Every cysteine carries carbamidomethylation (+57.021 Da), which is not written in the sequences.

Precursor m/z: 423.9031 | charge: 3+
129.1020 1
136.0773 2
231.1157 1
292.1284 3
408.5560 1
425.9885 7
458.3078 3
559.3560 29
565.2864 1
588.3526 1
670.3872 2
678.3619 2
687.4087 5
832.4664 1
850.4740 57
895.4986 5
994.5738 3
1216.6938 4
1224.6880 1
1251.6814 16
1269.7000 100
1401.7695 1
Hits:
  QFVAHLQTTPK (90%)
Matched intensity: 48%
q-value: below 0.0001
Ion assignments: 687.41 = y6, 895.50 = y8, 994.57 = y9, 129.10 = y1-H2O, 670.39 = y6-NH3, 565.29 = b5-H2O, 678.36 = b6-H2O, 1269.70 = prec

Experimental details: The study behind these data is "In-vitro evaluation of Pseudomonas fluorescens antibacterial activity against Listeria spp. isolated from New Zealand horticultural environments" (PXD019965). Sample from Pseudomonas fluorescens. Sample details: material: cells; medium: BHI broth; time: 24 h growth; extract: whole-cell lysate, tryptic digest. Protease: trypsin. Instrument: TripleTOF 6600.